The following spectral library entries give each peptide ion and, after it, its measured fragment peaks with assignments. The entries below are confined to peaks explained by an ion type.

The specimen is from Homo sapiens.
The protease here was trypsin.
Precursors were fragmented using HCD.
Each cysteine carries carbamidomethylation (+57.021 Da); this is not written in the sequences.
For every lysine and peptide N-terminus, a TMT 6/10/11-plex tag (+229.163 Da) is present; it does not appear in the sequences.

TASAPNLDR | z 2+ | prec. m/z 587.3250
112.087 = 6 [Imm-R-NH3] | 158.092 = 10 [y1-NH3] | 175.119 = 68 [y1] | 230.170 = 100 [tag ion] | 273.119 = 8 [y2-NH3] |
303.223 = 8 [a1] | 331.217 = 11 [b1] | 402.255 = 7 [b2] | 440.214 = 6 [internal PNLD] | 489.288 = 18 [b3] |
532.329 = 10 [a4] | 560.324 = 37 [b4] | 578.314 = 25 [precursor-H2O^2] | 597.300 = 11 [y5-NH3] | 614.325 = 9 [y5] |
771.420 = 21 [b6] | 772.396 = 9 [y7] | 843.431 = 16 [y8] | 999.534 = 12 [b8]
Estimated confidence: firm

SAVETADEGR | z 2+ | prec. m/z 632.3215
112.087 = 13 [Imm-R-NH3] | 158.093 = 17 [y1-NH3] | 175.119 = 71 [y1] | 215.114 = 12 [y2-NH3] | 230.170 = 100 [tag ion] |
232.140 = 47 [y2] | 317.203 = 18 [b1] | 360.244 = 14 [a2] | 361.183 = 90 [y3] | 388.239 = 24 [b2] |
459.313 = 10 [a3] | 487.309 = 13 [b3] | 588.354 = 9 [a4] | 616.351 = 42 [b4] | 623.320 = 21 [precursor-H2O^2] |
648.298 = 12 [y6] | 717.395 = 18 [b5] | 788.435 = 12 [b6] | 903.465 = 46 [b7] | 947.446 = 19 [y9] |
1032.506 = 13 [b8]
Estimated confidence: firm